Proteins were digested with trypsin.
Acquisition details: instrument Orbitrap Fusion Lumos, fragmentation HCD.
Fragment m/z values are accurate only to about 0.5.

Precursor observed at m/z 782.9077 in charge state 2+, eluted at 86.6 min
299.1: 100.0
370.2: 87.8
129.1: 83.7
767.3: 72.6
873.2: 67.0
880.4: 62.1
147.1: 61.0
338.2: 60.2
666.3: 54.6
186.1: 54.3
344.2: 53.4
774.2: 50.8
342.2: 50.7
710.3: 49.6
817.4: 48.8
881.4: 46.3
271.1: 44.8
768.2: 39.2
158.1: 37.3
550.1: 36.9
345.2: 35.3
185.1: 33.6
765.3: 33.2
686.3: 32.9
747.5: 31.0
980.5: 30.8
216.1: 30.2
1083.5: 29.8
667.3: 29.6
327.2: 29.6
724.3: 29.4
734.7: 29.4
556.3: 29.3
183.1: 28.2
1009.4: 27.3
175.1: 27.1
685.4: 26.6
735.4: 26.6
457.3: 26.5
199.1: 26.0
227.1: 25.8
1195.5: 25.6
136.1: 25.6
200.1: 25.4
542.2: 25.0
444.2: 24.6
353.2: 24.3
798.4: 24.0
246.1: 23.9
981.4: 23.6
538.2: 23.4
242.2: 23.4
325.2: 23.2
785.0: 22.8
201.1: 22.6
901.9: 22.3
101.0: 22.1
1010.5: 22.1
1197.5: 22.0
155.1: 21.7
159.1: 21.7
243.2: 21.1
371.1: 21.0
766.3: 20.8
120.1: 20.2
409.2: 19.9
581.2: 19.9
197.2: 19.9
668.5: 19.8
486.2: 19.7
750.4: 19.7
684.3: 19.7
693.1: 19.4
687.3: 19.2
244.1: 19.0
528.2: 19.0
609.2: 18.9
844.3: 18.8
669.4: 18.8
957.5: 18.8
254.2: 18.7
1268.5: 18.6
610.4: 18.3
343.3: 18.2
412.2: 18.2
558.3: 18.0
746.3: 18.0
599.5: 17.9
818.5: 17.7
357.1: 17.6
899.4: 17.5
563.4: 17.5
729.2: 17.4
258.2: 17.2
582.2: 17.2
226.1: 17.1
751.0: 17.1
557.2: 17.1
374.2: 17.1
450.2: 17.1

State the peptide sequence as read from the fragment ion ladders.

The neutral mass calculated from the precursor m/z 782.9077 and charge 2+ is 1563.801 Da.

For the y series, read from the C-terminus and start from water plus a proton (19.018):
y1 175.1: +156.1 = R
y3 409.2: +234.1 = possibly A + Y, or F + S, or H + P, or M(+15.99) + S
y4 538.2: +129.0 = E
y5 609.2: +71.0 = A
y6 666.3: +57.1 = G
y7 767.3: +101.0 = T
y8 880.4: +113.1 = L/I
y9 1009.4: +129.0 = E
y10 1195.5: +186.1 = W
Between the last y ion and the whole peptide (MH+): 369.3 = an unassigned stretch

b ions read from the N-terminal end; the starting point is a proton (1.007):
b2 200.1: +199.1 = possibly A + K/Q
b3 271.1: +71.0 = A
b4 370.2: +99.1 = V
b5 556.3: +186.1 = W
b6 685.4: +129.1 = E
b7 798.4: +113.0 = L/I

That gives (199.1 Da)AVWELTGAE(234.1 Da)R; these steps do not settle the rest. Mass does not tell L from I, so L stands for either.

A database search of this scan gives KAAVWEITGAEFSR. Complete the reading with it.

- KA: calculated 199.132, observed 199.1
- FS: calculated 234.100, observed 234.1
Calculated mass 1563.805 Da; observed 1563.801 Da.

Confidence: 99%
Annotation: a1 101.0 | immonium F 120.1 | immonium W 159.1 | y1 175.1 | b2-NH3 183.1 | b2 200.1 | b3-NH3 254.2 | b3 271.1 | b4-NH3 353.2 | b4 370.2 | b4 isotope 371.1 | y3 409.2 | y4 538.2 | b5 556.3 | y5 609.2 | y6 666.3 | b6 685.4 | y7 767.3 | y7 isotope 768.2 | prec-H2O 2+ 774.2 | b7 798.4 | y8 880.4 | y9 1009.4 | y10 1195.5